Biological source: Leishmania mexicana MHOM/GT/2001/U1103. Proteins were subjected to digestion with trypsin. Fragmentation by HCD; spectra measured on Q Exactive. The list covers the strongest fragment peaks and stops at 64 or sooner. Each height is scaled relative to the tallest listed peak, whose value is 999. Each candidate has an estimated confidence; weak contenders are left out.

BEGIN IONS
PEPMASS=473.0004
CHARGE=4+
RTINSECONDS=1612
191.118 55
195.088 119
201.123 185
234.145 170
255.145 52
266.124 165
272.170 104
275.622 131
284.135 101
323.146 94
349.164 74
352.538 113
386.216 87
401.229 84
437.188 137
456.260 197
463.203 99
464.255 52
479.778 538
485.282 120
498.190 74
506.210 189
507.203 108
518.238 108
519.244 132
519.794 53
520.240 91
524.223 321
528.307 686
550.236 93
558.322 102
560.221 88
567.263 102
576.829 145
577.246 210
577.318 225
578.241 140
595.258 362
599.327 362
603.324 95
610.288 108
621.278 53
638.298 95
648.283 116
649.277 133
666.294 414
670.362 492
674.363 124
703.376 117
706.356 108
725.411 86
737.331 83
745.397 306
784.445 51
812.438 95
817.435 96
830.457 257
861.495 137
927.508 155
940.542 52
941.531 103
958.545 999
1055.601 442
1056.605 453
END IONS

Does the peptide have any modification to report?
No, none to report.

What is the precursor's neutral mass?
1887.972 Da = 4 × (m/z − 1.00728).

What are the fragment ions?
234.145: y2, 558.322: y6, 861.495: y8, 958.545: y9, 479.778: y9 2+, 1055.601: y10, 528.307: y10 2+, 352.538: y10 3+, 576.829: y11 2+, 812.438: y17 2+, 266.124: b3, 323.146: b4, 437.188: b5, 524.223: b6, 595.258: b7, 666.294: b8, 737.331: b9, 940.542: y9-H2O, 941.531: y9-NH3, 519.794: y10-NH3 2+, 506.210: b6-H2O, 577.246: b7-H2O, 648.283: b8-H2O, 706.356: b15-NH3 2+, 567.263: a7, 638.298: a8, 195.088: int(GH), 401.229: int(PFR), 1056.605: y10 isotope

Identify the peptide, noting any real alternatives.
AGHGNSAAAPPPFRPVGASK
Certainty: very high, 99%

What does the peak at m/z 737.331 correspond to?
m/z 737.331 represents b9, namely the first 9 residues (AGHGNSAAA), charge 1+.

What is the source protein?
Cilia-and flagella-associated protein 96 (LMXM_09_0210, E9AMM0), residues 75 to 94.

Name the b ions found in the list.
b3, b4, b5, b6, b7, b8 and b9.

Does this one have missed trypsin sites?
No, none.